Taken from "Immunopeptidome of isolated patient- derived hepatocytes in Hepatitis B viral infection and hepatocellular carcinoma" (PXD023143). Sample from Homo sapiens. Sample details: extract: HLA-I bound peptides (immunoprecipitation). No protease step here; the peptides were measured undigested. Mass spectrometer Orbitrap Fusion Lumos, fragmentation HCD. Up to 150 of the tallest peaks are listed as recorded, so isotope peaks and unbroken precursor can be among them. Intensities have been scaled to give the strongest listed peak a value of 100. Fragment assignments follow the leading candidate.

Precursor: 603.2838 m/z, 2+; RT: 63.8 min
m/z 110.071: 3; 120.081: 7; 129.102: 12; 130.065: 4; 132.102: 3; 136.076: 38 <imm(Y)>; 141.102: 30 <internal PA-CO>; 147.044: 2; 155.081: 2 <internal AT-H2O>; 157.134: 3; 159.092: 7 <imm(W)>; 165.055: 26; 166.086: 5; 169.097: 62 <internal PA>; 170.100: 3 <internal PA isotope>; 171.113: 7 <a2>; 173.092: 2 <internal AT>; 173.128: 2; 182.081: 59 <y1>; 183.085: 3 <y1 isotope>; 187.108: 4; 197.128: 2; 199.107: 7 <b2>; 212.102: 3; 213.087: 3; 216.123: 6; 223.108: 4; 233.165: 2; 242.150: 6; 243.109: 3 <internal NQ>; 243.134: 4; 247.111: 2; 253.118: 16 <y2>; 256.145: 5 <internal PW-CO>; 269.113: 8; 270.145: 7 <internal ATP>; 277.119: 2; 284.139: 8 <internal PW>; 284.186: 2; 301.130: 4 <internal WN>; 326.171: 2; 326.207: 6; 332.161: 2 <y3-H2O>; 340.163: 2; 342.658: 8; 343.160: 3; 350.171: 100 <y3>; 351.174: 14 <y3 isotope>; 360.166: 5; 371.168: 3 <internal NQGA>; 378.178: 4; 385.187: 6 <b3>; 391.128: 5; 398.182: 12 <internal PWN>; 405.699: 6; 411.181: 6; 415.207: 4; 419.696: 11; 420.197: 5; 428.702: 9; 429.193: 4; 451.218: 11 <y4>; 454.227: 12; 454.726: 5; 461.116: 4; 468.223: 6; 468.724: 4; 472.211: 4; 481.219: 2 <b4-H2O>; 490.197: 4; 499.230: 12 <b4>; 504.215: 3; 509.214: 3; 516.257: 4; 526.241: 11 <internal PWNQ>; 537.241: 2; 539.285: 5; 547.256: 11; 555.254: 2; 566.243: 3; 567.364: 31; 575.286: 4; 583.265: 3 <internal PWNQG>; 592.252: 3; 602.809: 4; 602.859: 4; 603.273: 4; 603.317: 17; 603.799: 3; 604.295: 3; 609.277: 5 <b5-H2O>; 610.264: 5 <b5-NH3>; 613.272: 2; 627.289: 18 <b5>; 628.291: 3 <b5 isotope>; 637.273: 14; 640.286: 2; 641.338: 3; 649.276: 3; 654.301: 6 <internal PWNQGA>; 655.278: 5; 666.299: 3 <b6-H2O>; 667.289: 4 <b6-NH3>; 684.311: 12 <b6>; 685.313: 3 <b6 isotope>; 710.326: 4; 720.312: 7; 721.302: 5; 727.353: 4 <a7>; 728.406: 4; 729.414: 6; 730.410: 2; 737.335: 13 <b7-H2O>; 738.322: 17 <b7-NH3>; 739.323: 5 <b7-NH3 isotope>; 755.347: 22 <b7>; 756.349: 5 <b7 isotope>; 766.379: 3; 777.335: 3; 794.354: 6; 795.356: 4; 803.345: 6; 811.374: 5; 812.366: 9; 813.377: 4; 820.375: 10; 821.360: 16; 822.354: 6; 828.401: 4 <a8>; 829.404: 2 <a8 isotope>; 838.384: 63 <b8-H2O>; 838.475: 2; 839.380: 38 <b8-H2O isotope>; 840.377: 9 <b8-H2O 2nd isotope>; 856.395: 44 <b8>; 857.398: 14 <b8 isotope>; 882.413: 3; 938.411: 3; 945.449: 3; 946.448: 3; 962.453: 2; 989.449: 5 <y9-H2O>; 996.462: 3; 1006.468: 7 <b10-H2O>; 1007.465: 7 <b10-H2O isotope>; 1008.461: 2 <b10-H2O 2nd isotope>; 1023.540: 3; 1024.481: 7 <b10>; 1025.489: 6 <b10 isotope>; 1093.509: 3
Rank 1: TPWNQGATPAY (confidence 98%)
Modifications: none; Formula: C55H76N14O17; Source protein: DNA-directed RNA polymerase II subunit RPB1 (POLR2A, P24928); Measured neutral mass: 1204.553 Da